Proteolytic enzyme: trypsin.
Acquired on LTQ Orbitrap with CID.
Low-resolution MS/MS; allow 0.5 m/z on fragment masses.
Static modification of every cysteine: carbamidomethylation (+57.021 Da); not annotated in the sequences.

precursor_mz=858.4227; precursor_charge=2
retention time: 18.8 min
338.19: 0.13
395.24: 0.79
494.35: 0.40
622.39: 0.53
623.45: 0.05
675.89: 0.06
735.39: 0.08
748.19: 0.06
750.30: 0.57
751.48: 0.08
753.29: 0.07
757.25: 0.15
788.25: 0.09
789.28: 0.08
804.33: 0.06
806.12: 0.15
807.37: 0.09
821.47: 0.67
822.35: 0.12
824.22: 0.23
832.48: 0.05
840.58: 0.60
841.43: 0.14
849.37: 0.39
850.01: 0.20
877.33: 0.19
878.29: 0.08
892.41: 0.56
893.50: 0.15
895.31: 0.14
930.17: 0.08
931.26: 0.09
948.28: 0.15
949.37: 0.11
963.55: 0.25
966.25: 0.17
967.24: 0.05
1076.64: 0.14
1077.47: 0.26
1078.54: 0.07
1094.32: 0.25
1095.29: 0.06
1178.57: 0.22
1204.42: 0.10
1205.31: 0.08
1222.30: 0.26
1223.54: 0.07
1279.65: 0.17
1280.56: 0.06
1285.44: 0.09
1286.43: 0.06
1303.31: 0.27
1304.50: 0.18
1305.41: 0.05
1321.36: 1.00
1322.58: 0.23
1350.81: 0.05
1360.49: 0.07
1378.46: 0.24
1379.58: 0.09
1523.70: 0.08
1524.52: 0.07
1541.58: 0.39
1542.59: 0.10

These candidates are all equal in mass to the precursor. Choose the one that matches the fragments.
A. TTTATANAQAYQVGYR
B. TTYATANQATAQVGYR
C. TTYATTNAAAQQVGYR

TTYATTNAAAQQVGYR, labeled C. The matched b and y ions number 11 for A, 14 for B and 23 for C.

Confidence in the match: firm
Peak assignments:
338.19	y2 or a3
395.24	y3
494.35	y4
622.39	y5
623.45	y5 M+1
675.89	y13^2
735.39	b7-18
750.30	y6
751.48	y6 M+1
753.29	b7
757.25	y14^2
804.33	y7-17
821.47	y7
822.35	y7 M+1
824.22	b8
849.37	p-18^2
877.33	b9-18
892.41	y8
893.50	y8 M+1
895.31	b9
948.28	b10-18
963.55	y9
966.25	b10
967.24	b10 M+1
1077.47	y10
1078.54	y10 M+1
1094.32	b11
1095.29	b11 M+1
1178.57	y11
1204.42	b12-18
1205.31	b12-18 M+1
1222.30	b12
1279.65	y12
1280.56	y12 M+1
1321.36	b13
1360.49	b14-18
1378.46	b14
1379.58	b14 M+1
1523.70	b15-18
1541.58	b15
1542.59	b15 M+1